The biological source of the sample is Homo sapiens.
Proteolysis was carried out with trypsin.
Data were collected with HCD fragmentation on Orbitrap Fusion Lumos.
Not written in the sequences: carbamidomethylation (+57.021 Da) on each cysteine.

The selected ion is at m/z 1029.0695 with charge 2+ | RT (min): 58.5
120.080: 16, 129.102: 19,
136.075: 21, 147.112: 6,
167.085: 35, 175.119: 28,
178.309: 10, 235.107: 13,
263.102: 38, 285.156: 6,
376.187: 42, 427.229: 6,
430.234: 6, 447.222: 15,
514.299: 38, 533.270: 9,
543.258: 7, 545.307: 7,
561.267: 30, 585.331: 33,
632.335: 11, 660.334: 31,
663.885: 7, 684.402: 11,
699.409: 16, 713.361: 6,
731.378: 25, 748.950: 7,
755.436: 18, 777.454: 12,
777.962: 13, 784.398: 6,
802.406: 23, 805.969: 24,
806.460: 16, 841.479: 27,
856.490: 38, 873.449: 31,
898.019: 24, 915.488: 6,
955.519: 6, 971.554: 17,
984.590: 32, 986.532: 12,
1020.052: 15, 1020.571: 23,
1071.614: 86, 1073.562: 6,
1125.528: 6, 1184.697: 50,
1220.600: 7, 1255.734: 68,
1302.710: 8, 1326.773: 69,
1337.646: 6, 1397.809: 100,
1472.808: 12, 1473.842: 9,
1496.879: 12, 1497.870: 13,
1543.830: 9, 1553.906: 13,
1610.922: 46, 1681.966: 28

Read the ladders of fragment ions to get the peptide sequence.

Precursor (2+) at m/z 1029.0695: neutral mass 2056.124 Da.

Starting from water plus a proton (19.018), the y series reads from the C-terminus:
y1 175.119: +156.101 = R
y? 514.299: +339.180 = an unread stretch
y? 585.331: +71.032 = A
y? 684.402: +99.071 = V
y? 755.436: +71.034 = A
y? 856.490: +101.054 = T
y? 984.590: +128.100 = K
y? 1071.614: +87.024 = S
y? 1184.697: +113.083 = L/I
y? 1255.734: +71.037 = A
y? 1326.773: +71.039 = A
y? 1397.809: +71.036 = A
y? 1496.879: +99.070 = V
y? 1553.906: +57.027 = G
y? 1610.922: +57.016 = G
y? 1681.966: +71.044 = A
From the final y ion to the whole peptide (MH+): 375.17 = an unread stretch

b series read N-terminus first; origin at a proton (1.007):
b2 263.102: +262.095 = maybe D + F, or M + M; order not shown
b3 376.187: +113.085 = L/I
b4 447.222: +71.035 = A
b? 561.267: +114.045 = possibly N, or G + G
b? 660.334: +99.067 = V
b? 731.378: +71.044 = A
b? 802.406: +71.028 = A
b? 873.449: +71.043 = A
b? 986.532: +113.083 = L/I
b? 1073.562: +87.030 = S
b? 1302.710: +229.148 = maybe K + T; order not shown
b? 1472.808: +170.098 = maybe A + V, or G + L/I; order not shown
b? 1543.830: +71.022 = A

Partial sequence: <262.095>LAGGVAAALSKTAVA<339.180>R. Each L may be isoleucine.

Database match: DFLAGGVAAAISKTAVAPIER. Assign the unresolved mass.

The gap of 262.095 is DF, calculated 262.095.
The gap of 339.180 is PIE, calculated 339.179.
Peptide mass: 2056.132 Da (calculated).

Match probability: 99%
Assigned peaks:
- y1, 175.119
- y4, 514.299
- y5, 585.331
- y6, 684.402
- y7, 755.436
- y8, 856.490
- y9, 984.590
- y10, 1071.614
- y11, 1184.697
- y12, 1255.734
- y13, 1326.773
- y13(2+), 663.885
- y14, 1397.809
- y14(2+), 699.409
- y15, 1496.879
- y15(2+), 748.950
- y16, 1553.906
- y16(2+), 777.454
- y17, 1610.922
- y17(2+), 805.969
- y18, 1681.966
- y18(2+), 841.479
- y19(2+), 898.019
- y20(2+), 971.554
- b2, 263.102
- b3, 376.187
- b4, 447.222
- b6, 561.267
- b7, 660.334
- b8, 731.378
- b9, 802.406
- b10, 873.449
- b11, 986.532
- b12, 1073.562
- b14, 1302.710
- b16, 1472.808
- b17, 1543.830
- b6-18, 543.258
- b8-18, 713.361
- b9-18, 784.398
- a2, 235.107
- a6, 533.270
- a7, 632.335
- parent-17(2+), 1020.571
- int. AGGV, 285.156
- Imm-F, 120.080
- y16(2+) M+1, 777.962
- y15 M+1, 1497.870